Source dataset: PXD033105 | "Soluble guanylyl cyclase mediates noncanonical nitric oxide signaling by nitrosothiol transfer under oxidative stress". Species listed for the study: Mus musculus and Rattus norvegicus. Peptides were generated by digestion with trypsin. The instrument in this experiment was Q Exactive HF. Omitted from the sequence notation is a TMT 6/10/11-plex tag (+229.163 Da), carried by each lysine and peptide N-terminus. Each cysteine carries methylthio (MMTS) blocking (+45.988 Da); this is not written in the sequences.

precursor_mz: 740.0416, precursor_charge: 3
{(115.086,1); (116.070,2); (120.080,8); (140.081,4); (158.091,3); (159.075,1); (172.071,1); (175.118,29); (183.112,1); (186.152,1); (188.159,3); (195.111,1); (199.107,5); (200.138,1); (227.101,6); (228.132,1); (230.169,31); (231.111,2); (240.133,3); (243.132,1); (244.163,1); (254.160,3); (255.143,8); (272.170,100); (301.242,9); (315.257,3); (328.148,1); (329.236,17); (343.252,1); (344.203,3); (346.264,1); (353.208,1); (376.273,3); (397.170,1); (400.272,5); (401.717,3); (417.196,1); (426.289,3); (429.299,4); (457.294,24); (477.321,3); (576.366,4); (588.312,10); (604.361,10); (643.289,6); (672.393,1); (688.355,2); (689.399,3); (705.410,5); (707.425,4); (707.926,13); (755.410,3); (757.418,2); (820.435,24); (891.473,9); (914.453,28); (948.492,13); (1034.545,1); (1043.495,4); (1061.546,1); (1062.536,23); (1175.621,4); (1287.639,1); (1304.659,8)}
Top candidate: VQFTDAGNLEPETSLDPR 99%
Modified residues: only the fixed ones; Chemical formula: C93[13C]4H153N24[15N]O34; Theoretical neutral mass: 2217.1116 Da; Mass error: -3.9 ppm; Cleavages seen: 13 of 17; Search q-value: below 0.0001; From protein: Centromere/kinetochore protein zw10 homolog (Zw10, Q4V8C2); Location: 451-468; Species: Rattus norvegicus; Residues the ladder does not order: P11-E12, T13-D16
Peak annotations: {"F immonium": 120.080, "y1-NH3": 158.091, "internal-GN": 172.071, "y1": 175.118, "internal-EP-CO": 199.107, "internal-NL-CO": 200.138, "internal-EP": 227.101, "internal-NL": 228.132, "intact tag": 230.169, "internal-LE": 243.132, "y2-H2O": 254.160, "y2-NH3": 255.143, "y2": 272.170, "a1": 301.242, "internal-PET": 328.148, "b1": 329.236, "internal-TSLD": 417.196, "a2": 429.299, "b2": 457.294, "a3": 576.366, "b3": 604.361, "internal-PETSLD": 643.289, "y6": 688.355, "b4": 705.410, "b5": 820.435, "b6": 891.473, "y8": 914.453, "b7": 948.492, "a8": 1034.545, "y9": 1043.495, "b8": 1062.536, "b9": 1175.621, "b10-NH3": 1287.639, "b10": 1304.659}